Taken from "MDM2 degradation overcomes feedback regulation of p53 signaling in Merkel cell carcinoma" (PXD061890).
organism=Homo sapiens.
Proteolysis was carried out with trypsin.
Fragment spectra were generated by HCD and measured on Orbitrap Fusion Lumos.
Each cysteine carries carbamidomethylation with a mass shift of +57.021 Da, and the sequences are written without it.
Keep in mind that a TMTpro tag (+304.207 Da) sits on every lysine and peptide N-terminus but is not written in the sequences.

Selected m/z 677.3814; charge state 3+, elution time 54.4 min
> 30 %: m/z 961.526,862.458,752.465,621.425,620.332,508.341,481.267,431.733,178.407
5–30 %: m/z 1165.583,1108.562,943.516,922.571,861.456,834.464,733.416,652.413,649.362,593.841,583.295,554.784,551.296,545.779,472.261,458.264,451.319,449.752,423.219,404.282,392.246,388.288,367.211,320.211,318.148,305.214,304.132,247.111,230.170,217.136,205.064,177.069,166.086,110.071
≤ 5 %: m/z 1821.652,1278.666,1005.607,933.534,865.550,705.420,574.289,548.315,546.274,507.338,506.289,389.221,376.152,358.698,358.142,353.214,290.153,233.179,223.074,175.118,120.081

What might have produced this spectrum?
SGGNLEVM(+15.99)GLMLGK
Confidence: firm

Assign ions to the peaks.
177.069 → int. M(+15.99)G-CO
205.064 → int. M(+15.99)G
247.111 → int. VM(+15.99)
304.132 → int. VM(+15.99)G
305.214 → cleaved tag
318.148 → int. M(+15.99)GL
358.142 → int. EVM(+15.99)-H2O
376.152 → int. EVM(+15.99)
392.246 → b1
451.319 → y1
506.289 → b3
508.341 → y2
620.332 → b4
621.425 → y3
649.362 → y9 2+
705.420 → a5
733.416 → b5
752.465 → y4
834.464 → a6
862.458 → b6
865.550 → y5
922.571 → y6
933.534 → a7
943.516 → b7-H2O
961.526 → b7
1005.607 → y7-CH4SO
1108.562 → b8
1165.583 → b9
1278.666 → b10